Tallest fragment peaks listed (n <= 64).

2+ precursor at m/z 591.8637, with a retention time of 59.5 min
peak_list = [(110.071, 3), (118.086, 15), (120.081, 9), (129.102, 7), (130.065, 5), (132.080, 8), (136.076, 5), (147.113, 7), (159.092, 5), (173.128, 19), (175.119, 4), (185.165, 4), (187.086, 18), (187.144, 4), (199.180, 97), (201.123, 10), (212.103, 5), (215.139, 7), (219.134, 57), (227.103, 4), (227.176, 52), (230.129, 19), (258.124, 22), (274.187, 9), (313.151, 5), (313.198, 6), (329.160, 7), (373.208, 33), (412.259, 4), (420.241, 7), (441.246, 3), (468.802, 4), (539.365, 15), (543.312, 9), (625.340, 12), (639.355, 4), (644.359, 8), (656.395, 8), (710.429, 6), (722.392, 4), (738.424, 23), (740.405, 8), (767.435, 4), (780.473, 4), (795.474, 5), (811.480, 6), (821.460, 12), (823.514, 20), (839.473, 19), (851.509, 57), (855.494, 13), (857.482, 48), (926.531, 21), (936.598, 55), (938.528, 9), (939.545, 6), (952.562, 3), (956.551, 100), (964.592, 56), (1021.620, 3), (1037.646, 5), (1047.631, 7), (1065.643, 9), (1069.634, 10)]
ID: LLVGRPGSALTV (confidence 99%)
Mods: none
Elemental formula: C53H95N15O15
Theoretical neutral mass: 1181.7132 Da
Bond coverage: 8 of 11
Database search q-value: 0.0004
Measured neutral mass: 1181.713 Da
Specificity: one end was not made by the enzyme
Order taken from the database: G4-R5, P6-S8
Assigned peaks:
y1: 118.09
y2: 219.13
y7: 644.36
y9: 857.48
y10: 956.55
y11: 1069.63
b2: 227.18
b5: 539.37
b8: 780.47
b9: 851.51
b10: 964.59
b11: 1065.64
y2-H2O: 201.12
y9-H2O: 839.47
y9-H2O²⁺: 420.24
b11-H2O: 1047.63
a2: 199.18
a9: 823.51
a10: 936.60
a11: 1037.65
LT-CO internal: 187.14
LT internal: 215.14
PGSA internal: 313.15
VGR internal: 313.20
SALT internal: 373.21

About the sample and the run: Cleaved with trypsin. Spectra from Orbitrap Exploris 480, fragmentation method HCD.